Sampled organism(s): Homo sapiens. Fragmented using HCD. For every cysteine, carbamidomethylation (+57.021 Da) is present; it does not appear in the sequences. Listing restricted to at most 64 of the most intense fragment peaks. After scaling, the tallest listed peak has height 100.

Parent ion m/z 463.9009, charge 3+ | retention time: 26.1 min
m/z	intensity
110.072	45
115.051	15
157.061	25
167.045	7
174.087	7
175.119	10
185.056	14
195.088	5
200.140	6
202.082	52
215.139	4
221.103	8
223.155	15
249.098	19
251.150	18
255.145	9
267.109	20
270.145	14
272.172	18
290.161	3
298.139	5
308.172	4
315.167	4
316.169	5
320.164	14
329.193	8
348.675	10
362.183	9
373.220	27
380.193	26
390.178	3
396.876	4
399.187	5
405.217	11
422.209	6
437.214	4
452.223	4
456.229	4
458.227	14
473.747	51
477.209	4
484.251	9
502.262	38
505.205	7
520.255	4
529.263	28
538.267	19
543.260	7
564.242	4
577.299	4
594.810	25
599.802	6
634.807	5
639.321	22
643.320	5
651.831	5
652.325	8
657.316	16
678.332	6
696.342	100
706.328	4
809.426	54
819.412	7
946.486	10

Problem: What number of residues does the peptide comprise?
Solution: It contains 12 residues.

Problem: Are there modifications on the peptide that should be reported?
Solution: No, nothing to report.

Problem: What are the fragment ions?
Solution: 110.072: immonium H | 174.087: a2 | 175.119: y1 | 185.056: b2-NH3 | 195.088: internal GH | 202.082: b2 | 223.155: internal HL-CO | 249.098: internal EH-H2O | 251.150: internal HL | 255.145: y2-NH3 | 267.109: internal EH | 272.172: y2 | 298.139: b3-NH3 | 308.172: internal HLG | 315.167: b3 | 320.164: y5++ | 348.675: y6++ | 362.183: internal LEH-H2O | 373.220: y3 | 380.193: internal LEH | 396.876: y10+++ | 405.217: y7++ | 437.214: internal EHLG | 458.227: precursor-NH3+++ | 473.747: y8++ | 484.251: y4-H2O | 502.262: y4 | 529.263: y9-H2O++ | 538.267: y9++ | 564.242: b5-NH3 | 594.810: y10++ | 639.321: y5 | 643.320: y11-NH3++ | 651.831: y11++ | 678.332: y6-H2O | 696.342: y6 | 809.426: y7 | 946.486: y8

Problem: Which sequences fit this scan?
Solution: {"SNLEHLGHETPR": "99%"}